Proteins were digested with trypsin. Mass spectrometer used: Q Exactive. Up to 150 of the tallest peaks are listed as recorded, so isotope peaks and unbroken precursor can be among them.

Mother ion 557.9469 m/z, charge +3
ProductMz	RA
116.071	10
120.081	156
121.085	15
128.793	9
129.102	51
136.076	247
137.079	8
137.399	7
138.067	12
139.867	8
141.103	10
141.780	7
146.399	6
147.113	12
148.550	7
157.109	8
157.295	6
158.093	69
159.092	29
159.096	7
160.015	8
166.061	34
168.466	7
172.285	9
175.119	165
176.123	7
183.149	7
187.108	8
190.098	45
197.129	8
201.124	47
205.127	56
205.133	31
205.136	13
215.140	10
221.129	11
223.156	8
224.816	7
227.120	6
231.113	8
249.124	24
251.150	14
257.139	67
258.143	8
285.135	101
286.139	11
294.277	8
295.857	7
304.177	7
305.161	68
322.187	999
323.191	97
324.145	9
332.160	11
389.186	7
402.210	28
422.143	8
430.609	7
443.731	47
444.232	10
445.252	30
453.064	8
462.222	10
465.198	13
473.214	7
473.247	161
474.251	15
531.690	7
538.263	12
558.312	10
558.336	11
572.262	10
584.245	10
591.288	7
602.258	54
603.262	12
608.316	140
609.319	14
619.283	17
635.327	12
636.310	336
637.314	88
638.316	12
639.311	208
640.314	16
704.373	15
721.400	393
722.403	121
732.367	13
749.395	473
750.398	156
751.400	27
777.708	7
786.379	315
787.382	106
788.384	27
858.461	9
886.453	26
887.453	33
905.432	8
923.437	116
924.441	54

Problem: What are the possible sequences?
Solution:
* RASSAYIHFTTDFR	0.99

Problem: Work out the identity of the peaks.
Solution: y2 = 322.187 | b7 = 749.395 | a7 = 721.400 | b6 = 636.310 | y6 = 786.379 | imm Y = 136.076 | y5 = 639.311 | y1 = 175.119 | b5 = 473.247 | b7 isotope = 750.398 | imm F = 120.081 | a6 = 608.316 | a7 isotope = 722.403 | y7 = 923.437 | y6 isotope = 787.382 | HF internal = 285.135 | y2 isotope = 323.191 | b6 isotope = 637.314 | b3^2+ = 158.093 | y2-NH3 = 305.161 | HF-CO internal = 257.139 | y7 isotope = 924.441 | b8^2+ = 443.731 | a5 = 445.252 | b4 = 402.210 | y6 2nd isotope = 788.384 | b7 2nd isotope = 751.400 | b8 = 886.453 | FT internal = 249.124 | b6-NH3 = 619.283 | y5 isotope = 640.314 | imm F isotope = 121.085 | b5 isotope = 474.251 | a6 isotope = 609.319 | IH internal = 251.150 | FTTD internal = 465.198 | b7-NH3 = 732.367 | b6 2nd isotope = 638.316 | y4 = 538.263 | HF internal isotope = 286.139 | FT-CO internal = 221.129 | b8^2+ isotope = 444.232 | y7^2+ = 462.222 | a8 = 858.461 | y7-H2O = 905.432 | y1-H2O = 157.109 | IH-CO internal = 223.156 | FT-H2O internal = 231.113 | imm Y isotope = 137.079 | HF-CO internal isotope = 258.143 | y9-H2O^2+ = 591.288 | y1 isotope = 176.123 | y2-H2O = 304.177

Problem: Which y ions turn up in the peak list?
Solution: y1, y2, y4, y5, y6 and y7.

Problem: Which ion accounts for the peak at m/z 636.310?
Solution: m/z: 636.310 | Ion: b6 | Description: the first 6 residues (RASSAY), charge 1+

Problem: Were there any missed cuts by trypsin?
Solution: The missed-cleavage count is 1, with no cut after R1.